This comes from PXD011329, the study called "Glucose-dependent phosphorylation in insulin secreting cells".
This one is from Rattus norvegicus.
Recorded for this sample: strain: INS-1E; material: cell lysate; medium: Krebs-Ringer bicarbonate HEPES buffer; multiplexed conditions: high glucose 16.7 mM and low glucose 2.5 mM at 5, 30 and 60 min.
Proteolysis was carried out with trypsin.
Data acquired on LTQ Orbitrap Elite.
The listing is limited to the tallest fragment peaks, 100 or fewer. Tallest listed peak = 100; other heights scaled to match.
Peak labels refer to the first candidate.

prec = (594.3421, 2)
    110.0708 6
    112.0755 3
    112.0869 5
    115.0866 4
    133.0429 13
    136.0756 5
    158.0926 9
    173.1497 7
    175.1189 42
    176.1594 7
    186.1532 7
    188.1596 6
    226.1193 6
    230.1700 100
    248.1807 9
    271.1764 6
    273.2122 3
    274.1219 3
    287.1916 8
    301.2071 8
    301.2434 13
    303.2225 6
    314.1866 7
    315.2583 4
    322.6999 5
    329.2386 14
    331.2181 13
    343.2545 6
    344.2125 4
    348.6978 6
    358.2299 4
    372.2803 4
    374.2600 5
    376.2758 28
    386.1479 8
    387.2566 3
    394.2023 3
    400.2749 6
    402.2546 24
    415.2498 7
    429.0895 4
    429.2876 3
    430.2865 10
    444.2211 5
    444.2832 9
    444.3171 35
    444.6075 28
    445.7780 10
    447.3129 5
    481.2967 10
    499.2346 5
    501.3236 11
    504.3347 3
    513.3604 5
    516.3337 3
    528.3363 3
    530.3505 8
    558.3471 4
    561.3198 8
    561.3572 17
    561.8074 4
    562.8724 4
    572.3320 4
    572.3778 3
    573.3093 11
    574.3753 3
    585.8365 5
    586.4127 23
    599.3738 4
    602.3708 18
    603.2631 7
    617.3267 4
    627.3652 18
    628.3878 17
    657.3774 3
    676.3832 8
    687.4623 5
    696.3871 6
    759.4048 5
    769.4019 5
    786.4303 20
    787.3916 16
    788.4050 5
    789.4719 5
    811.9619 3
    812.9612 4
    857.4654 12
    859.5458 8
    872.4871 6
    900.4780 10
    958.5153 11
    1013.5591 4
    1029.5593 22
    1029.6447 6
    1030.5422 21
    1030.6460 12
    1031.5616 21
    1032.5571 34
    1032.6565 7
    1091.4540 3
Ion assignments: 175.12 y1, 561.32 y4, 786.43 y6, 857.47 y7, 331.22 b1, 402.25 b2, 627.37 b4, 787.39 b5, 900.48 b6, 1013.56 b7, 158.09 y1-NH3, 271.18 y2-NH3, 769.40 y6-NH3, 481.30 b3-H2O, 303.22 a1, 374.26 a2, 599.37 a4, 759.40 a5, 872.49 a6, 585.84 p-NH3 2+, 386.15 internal-PQC[Carbamidomethyl], 499.23 internal-PQC[Carbamidomethyl]L, 112.09 imm R-NH3, 133.04 imm C(cam), 230.17 cleaved tag
Interpretation: [TMT6plex]-TAPQC[Carbamidomethyl]LLR
Assignment confidence: very high
Could also be: none found
Chemical formula: C48[13C]4H91N14[15N]O14S | Precursor mass error: +0.1 ppm | Backbone bonds with an ion: 6 of 7 | Measured neutral mass: 1186.670 Da